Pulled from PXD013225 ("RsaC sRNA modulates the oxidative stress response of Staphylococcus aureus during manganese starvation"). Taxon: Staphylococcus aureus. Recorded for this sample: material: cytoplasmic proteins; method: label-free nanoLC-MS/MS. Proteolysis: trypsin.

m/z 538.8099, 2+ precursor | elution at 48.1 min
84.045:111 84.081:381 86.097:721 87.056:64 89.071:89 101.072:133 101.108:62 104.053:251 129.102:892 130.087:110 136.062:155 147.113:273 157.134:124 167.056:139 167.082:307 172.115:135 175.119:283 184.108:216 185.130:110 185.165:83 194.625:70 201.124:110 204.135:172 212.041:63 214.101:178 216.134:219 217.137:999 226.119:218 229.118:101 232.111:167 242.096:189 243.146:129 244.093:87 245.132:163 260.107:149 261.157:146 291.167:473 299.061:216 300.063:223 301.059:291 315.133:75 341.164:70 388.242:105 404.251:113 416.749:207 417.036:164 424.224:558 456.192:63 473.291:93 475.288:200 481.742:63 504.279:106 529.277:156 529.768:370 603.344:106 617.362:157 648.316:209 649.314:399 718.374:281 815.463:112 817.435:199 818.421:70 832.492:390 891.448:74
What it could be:
1. MISKIDKNK | 0.99
Modified residues: none
Elemental formula: C46H85N13O14S
Monoisotopic mass: 1075.6060 Da
Error: -0.7 ppm
Bonds covered: 6 of 8
From protein: Large ribosomal subunit protein uL18 (rplR, Q99S37)
Location: 1-9
Neutral mass: 1075.605 Da
Order taken from the database: S3-K4, D6-K7
Peak identities:
147.113	y1 +K
261.157	y2 +N
504.279	y4 +DK
617.362	y5 +I
832.492	y7 +SK
416.749	y7(2+)
473.291	y8(2+) +I
245.132	b2 +MI
129.102	y1-H2O
130.087	y1-NH3
243.146	y2-H2O
815.463	y7-NH3
217.137	a2
84.081	Imm-K-NH3
86.097	Imm-L/I
87.056	Imm-N
101.108	Imm-K
104.053	Imm-M
Likely co-fragmented peptide: QMVNQAISGK, 2+, precursor 538.28. Ions: y2 204.135, b2 260.107, y3 291.167, y4 404.251, y5 475.288, y6 603.344